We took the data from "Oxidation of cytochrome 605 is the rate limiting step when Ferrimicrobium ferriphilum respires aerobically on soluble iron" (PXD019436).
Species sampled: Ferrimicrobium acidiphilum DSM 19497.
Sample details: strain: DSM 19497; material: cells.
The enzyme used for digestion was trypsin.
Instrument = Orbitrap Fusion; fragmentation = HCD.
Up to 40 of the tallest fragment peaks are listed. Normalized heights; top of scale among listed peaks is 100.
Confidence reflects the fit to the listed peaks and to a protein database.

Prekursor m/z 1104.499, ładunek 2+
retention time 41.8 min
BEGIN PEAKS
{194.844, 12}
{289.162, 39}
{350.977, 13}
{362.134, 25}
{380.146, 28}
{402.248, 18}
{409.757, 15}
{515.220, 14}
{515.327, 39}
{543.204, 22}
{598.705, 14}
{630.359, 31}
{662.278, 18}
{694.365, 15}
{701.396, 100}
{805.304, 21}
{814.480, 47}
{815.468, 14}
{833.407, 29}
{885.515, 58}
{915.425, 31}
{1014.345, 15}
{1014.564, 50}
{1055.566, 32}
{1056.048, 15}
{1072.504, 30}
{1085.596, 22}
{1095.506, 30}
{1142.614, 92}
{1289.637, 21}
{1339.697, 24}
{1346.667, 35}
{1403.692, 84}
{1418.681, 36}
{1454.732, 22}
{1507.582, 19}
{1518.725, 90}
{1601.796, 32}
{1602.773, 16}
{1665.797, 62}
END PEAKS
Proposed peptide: YSEYFDGGM(+15.99)GAEAIADLINR
How sure: 99%
Close rivals: -
Mods: oxidation on M9; Elemental formula: C96H142N24O34S; Calculated monoisotopic mass: 2206.9841 Da; Matched intensity: 80%; Bond coverage: 16 of 19; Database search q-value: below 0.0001; Source protein: DNA-directed RNA polymerase subunit beta' (rpoC, A0A0D8FX28); Species: Ferrimicrobium acidiphilum; Observed mass: 2206.983 Da; Order not fixed by the main ion series: Y1-E3, N19-R20
Peak identities:
289.162: y2
402.248: y3
515.327: y4
630.359: y5
701.396: y6
814.480: y7
885.515: y8
1014.564: y9
1085.596: y10
1142.614: y11
1289.637: y12
1346.667: y13
1403.692: y14
1518.725: y15
1665.797: y16
833.407: y16^2+
380.146: b3
543.204: b4
805.304: b6
1507.582: b14
1339.697: y14-CH4SO
1454.732: y15-CH4SO
1601.796: y16-CH4SO
362.134: b3-H2O
1072.504: p-CH4SO^2+
1095.506: p-H2O^2+